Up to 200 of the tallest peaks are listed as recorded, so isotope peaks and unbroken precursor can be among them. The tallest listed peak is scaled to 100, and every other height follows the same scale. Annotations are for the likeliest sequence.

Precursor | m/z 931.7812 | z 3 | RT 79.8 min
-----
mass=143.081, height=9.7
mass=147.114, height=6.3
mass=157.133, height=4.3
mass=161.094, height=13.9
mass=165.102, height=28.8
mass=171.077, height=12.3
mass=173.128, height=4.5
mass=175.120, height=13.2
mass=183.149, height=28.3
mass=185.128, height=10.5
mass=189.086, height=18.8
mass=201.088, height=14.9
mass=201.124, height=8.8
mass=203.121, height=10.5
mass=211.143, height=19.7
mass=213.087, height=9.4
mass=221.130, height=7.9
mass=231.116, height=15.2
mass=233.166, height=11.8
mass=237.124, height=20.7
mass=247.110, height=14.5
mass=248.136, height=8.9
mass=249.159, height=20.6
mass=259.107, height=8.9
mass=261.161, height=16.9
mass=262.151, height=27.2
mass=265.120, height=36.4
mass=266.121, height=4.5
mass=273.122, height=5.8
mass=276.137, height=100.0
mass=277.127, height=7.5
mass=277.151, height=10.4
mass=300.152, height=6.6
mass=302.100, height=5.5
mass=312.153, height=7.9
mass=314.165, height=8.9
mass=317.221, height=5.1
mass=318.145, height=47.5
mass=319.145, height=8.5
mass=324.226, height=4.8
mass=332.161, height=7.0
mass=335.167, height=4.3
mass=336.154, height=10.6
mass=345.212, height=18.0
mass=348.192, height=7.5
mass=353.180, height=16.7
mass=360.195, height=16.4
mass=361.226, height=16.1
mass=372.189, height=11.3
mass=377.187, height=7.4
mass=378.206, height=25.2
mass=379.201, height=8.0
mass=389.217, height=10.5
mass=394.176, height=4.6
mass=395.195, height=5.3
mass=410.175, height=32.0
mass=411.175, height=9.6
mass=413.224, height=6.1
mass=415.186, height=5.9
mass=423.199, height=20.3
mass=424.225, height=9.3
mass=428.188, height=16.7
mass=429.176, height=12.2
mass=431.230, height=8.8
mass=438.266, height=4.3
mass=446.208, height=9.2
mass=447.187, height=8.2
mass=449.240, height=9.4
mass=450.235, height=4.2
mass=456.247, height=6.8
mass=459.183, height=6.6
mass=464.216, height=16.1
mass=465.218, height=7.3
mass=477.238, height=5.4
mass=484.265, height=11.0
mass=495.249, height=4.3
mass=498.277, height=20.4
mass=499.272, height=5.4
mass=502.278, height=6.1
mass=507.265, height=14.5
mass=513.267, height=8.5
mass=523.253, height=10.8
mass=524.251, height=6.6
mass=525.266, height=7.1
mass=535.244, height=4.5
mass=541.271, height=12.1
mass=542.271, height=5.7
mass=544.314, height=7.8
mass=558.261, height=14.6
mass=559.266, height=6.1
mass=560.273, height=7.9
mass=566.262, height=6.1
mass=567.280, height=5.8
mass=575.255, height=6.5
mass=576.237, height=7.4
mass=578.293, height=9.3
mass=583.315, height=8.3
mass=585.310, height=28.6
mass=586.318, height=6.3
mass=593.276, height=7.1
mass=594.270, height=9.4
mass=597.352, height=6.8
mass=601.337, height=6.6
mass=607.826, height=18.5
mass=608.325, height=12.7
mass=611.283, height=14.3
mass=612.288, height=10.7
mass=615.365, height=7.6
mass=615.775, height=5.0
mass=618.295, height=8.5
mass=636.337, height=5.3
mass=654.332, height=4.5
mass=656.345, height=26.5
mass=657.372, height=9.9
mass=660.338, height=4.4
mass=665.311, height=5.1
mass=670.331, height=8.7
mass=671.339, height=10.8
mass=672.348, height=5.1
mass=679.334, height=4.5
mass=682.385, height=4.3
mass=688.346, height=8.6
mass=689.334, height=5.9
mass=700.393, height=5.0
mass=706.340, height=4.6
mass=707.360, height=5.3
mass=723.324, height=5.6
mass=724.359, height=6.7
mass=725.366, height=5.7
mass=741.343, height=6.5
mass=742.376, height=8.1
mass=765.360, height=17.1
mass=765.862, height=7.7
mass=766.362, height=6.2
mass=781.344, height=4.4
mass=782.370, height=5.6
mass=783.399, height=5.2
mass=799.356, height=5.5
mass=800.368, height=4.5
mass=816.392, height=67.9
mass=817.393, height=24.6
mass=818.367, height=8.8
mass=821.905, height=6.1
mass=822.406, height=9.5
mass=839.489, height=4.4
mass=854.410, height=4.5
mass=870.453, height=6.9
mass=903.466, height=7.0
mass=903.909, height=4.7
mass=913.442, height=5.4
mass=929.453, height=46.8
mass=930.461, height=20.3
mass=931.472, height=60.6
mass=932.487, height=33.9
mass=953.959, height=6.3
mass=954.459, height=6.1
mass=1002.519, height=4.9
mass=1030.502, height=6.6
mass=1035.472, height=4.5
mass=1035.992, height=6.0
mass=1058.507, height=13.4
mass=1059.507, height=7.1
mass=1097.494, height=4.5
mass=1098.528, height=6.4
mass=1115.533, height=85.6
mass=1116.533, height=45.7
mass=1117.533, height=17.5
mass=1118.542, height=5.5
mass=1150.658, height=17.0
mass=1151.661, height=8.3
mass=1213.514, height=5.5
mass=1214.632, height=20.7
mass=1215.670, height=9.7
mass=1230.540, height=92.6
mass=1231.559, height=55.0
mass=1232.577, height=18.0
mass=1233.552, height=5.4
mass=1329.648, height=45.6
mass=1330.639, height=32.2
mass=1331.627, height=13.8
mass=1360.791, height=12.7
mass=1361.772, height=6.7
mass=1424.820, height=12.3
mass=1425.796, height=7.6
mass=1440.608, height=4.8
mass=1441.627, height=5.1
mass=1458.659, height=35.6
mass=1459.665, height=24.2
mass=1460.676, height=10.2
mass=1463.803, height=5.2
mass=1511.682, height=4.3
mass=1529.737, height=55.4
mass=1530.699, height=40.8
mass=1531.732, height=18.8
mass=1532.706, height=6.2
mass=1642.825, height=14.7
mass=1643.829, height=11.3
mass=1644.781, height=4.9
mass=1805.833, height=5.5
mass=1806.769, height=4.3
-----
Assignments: 161.09 is a2 | 171.08 is b2-H2O | 175.12 is y1 | 189.09 is b2 | 262.15 is y2 | 302.10 is internal DGE | 318.15 is b3-H2O | 319.15 is b3-H2O M+1 | 336.15 is b3 | 348.19 is internal YIA | 361.23 is y3 | 389.22 is internal QFL | 415.19 is internal AEVD | 424.23 is internal FLY | 446.21 is b4-H2O | 447.19 is b4-NH3 | 449.24 is internal TYIA | 464.22 is b4 | 465.22 is b4 M+1 | 477.24 is internal YIAE | 498.28 is y4 | 524.25 is internal TFQF | 558.26 is y10 2+ | 585.31 is y5 | 586.32 is y5 M+1 | 593.28 is b5-H2O | 611.28 is b5 | 612.29 is b5 M+1 | 615.78 is y11 2+ | 656.35 is y6 | 665.31 is y12 2+ | 724.36 is b6 | 725.37 is b6 M+1 | 765.36 is y14 2+ | 765.86 is y14 2+ M+1 | 766.36 is y14 2+ M+2 | 799.36 is y7-NH3 | 816.39 is y7 | 817.39 is y7 M+1 | 821.91 is y15 2+ | 822.41 is y15 2+ M+1 | 929.45 is y8 | 930.46 is y8 M+1 | 953.96 is y17 2+ | 954.46 is y17 2+ M+1 | 1035.47 is y18 2+ | 1058.51 is y9 | 1059.51 is y9 M+1 | 1097.49 is y10-H2O | 1115.53 is y10 | 1116.53 is y10 M+1 | 1117.53 is y10 M+2 | 1118.54 is y10 M+3 | 1213.51 is y11-NH3 | 1230.54 is y11 | 1441.63 is y13-NH3 | 1458.66 is y13 | 1459.67 is y13 M+1 | 1460.68 is y13 M+2 | 1511.68 is y14-H2O | 1805.83 is y16
Call: STFQFLYTYIAEVDGEIC[Carbamidomethyl]ASHVSR
Probability correct: 0.99
Mods: carbamidomethylation on C18
Theoretical neutral mass: 2792.3116 Da
Share of listed intensity explained: 38%
Protein: Ropporin-1B (ROPN1B, Q9BZX4)
Location: 159-182
Organism: Homo sapiens
Neutral mass: 2792.322 Da

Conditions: In terms of species, the sample is from Homo sapiens. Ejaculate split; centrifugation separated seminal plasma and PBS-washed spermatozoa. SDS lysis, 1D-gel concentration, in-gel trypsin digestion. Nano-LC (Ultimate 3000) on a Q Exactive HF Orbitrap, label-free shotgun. Sample details: material: spermatozoa; clinical group: healthy normozoospermic fertile. Proteolytic enzyme: trypsin. Instrument = Q Exactive HF.